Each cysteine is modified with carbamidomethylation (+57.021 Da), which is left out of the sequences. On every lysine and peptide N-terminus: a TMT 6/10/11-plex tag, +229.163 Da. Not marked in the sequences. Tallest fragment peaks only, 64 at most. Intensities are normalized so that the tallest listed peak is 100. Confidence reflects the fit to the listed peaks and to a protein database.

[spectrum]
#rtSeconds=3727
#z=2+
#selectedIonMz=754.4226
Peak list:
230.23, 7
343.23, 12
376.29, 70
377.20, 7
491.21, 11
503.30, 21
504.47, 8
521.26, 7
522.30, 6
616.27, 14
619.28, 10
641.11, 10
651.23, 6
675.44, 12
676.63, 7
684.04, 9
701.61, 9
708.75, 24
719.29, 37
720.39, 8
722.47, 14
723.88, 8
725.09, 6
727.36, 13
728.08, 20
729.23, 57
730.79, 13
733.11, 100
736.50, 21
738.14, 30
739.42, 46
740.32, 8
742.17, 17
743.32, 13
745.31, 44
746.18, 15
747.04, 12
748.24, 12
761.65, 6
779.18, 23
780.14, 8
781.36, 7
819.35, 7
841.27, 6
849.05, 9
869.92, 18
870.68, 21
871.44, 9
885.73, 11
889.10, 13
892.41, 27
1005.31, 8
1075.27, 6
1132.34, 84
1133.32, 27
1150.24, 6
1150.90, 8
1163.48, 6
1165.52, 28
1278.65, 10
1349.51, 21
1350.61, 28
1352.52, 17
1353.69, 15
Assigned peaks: 376.29 is y(1) +K; 491.21 is y(2) +D; 619.28 is y(3) +Q; 779.18 is y(4) +C; 892.41 is y(5) +L; 1005.31 is y(6) +L; 1165.52 is y(7) +C; 343.23 is b(1) +L; 503.30 is b(2) +C; 616.27 is b(3) +L; 729.23 is b(4) +L; 1132.34 is b(7) +CQD; 745.31 is parent-H2O 2+; 377.20 is y(1) isotope; 504.47 is b(2) isotope; 780.14 is y(4) isotope; 1133.32 is b(7) isotope
Assignment: LCLLCQDK, probability 99%
Molecular formula: C59[13C]8H116N14[15N]2O18S2
Protein match: Gamma-secretase subunit APH-1B (Aph1b, Q8C7N7)
Position in protein: 240-247
Organism: Mus musculus
Measured neutral mass: 1506.831 Da

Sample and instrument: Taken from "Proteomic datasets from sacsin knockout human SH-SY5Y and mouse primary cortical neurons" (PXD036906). Material from Mus musculus was analysed. Digestion of the proteins employed trypsin. Fragmentation method: CID. MS2 resolution: low (0.5 m/z tolerance).